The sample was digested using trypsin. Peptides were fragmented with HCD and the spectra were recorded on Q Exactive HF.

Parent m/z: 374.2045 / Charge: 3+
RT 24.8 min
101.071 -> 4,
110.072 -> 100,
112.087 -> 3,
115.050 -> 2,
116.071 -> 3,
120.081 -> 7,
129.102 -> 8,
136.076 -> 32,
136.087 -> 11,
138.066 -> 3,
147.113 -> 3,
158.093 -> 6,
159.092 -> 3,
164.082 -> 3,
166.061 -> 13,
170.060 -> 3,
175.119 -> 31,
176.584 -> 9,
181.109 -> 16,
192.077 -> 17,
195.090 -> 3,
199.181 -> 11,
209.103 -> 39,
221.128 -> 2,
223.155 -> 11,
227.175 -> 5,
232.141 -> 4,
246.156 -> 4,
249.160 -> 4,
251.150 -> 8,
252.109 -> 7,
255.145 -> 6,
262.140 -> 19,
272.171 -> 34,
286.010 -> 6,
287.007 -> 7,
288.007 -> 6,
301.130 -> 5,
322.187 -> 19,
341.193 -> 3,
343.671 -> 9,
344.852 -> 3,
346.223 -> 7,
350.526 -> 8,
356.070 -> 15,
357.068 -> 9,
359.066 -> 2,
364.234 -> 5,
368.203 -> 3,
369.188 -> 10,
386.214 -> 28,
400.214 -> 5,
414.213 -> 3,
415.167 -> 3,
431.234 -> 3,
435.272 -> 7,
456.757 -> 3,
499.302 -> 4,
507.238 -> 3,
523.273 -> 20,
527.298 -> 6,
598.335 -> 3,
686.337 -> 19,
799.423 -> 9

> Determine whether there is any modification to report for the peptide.
No modifications to list.

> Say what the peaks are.
y1 (175.119), y2 (272.171), y3 (386.214), y4 (523.273), y4++ (262.140), y5 (686.337), y5++ (343.671), y6 (799.423), y6++ (400.214), y7++ (456.757), y8+++ (350.526), b2 (209.103), b3 (322.187), b4 (435.272), b5 (598.335), b6++ (368.203), y1-NH3 (158.093), y2-NH3 (255.145), y3-NH3 (369.188), a2 (181.109), IL-CO internal (199.181), HI-CO internal (223.155), IL internal (227.175), HI internal (251.150), HN internal (252.109), YH internal (301.130), HIL internal (364.234), LYH internal (414.213), HILY internal (527.298), H immonium (110.072), R-NH3 immonium (112.087), Y immonium (136.076)

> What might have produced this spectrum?
* AHILYHNPR | 99%